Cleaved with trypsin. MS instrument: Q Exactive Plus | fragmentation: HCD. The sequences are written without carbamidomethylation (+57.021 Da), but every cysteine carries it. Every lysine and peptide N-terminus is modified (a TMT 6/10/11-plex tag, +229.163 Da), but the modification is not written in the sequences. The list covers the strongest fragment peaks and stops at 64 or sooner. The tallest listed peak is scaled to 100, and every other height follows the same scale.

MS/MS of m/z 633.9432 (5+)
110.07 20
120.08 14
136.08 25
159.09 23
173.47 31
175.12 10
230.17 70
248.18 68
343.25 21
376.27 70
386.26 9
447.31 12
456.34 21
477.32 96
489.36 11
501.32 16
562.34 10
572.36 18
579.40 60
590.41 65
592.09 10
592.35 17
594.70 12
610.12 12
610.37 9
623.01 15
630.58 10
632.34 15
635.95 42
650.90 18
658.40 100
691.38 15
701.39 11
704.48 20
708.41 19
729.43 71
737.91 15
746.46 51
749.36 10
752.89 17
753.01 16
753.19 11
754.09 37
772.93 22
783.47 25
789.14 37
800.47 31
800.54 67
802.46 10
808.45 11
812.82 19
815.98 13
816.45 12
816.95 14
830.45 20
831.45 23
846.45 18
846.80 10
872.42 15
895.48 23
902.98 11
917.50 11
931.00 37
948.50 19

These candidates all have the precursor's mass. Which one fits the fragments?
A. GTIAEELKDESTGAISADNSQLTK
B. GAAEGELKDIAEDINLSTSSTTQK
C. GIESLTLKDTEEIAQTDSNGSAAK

GTIAEELKDESTGAISADNSQLTK, listed as A. The b and y ions that match come to 12 for A, 1 for B and 3 for C.

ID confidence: 0.99
What each peak is: 230.17 tag ion | 376.27 y1 | 477.32 y2 | 501.32 b3 | 572.36 b4 | 590.41 y3 | 650.90 b8++ | 708.41 b9++ | 729.43 EELK internal | 772.93 b10++ | 816.45 b11++ | 816.95 b11++ isotope | 830.45 b6 | 895.48 b13++ | 931.00 b14++